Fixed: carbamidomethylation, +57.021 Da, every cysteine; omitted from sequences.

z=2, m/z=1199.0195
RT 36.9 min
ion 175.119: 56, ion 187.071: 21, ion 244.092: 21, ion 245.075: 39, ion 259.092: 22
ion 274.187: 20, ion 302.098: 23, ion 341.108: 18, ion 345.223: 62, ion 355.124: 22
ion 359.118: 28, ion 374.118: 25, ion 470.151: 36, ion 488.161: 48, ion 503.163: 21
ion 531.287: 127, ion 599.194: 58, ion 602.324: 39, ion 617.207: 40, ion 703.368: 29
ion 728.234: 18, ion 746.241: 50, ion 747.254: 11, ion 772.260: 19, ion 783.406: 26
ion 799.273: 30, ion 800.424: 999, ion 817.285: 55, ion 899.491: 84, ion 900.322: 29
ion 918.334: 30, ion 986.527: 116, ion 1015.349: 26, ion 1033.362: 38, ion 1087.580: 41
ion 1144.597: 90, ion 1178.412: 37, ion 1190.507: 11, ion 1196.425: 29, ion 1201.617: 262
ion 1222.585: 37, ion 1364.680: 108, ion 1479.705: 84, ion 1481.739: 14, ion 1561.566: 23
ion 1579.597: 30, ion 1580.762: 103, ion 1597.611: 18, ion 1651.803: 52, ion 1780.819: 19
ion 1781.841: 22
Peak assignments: 175.12 is y1 +R, 274.19 is y2 +V, 345.22 is y3 +A, 531.29 is y5 +GE, 602.32 is y6 +A, 703.37 is y7 +T, 800.42 is y8 +P, 899.49 is y9 +V, 986.53 is y10 +S, 1087.58 is y11 +T, 1144.60 is y12 +G, 1201.62 is y13 +G, 1364.68 is y14 +Y, 1479.71 is y15 +D, 1580.76 is y16 +T, 1651.80 is y17 +A, 1780.82 is y18 +E, 244.09 is b3 +GGE, 359.12 is b4 +D, 488.16 is b5 +E, 617.21 is b6 +E, 746.24 is b7 +E, 817.29 is b8 +A, 918.33 is b9 +T, 1033.36 is b10 +D, 1196.43 is b11 +Y, 1597.61 is b16, 783.41 is y8-NH3, 341.11 is b4-H2O, 470.15 is b5-H2O, 599.19 is b6-H2O, 728.23 is b7-H2O, 799.27 is b8-H2O, 900.32 is b9-H2O, 1015.35 is b10-H2O, 1178.41 is b11-H2O, 1579.60 is b16-H2O, 1190.51 is precursor-NH3^2, 187.07 is GE internal, 245.08 is ED internal, 259.09 is EE internal, 302.10 is GED internal, 374.12 is EDE internal, 503.16 is EDEE internal
Top hit: GGEDEEEATDYGGTSVPTAGEAVR (99%)
Modifications: none; Theoretical neutral mass: 2396.0252 Da; Precursor error: -0.3 ppm; Explained intensity: 95%; Protein's organism: Homo sapiens

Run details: The sample was obtained from Homo sapiens. Precursor fragmentation: HCD.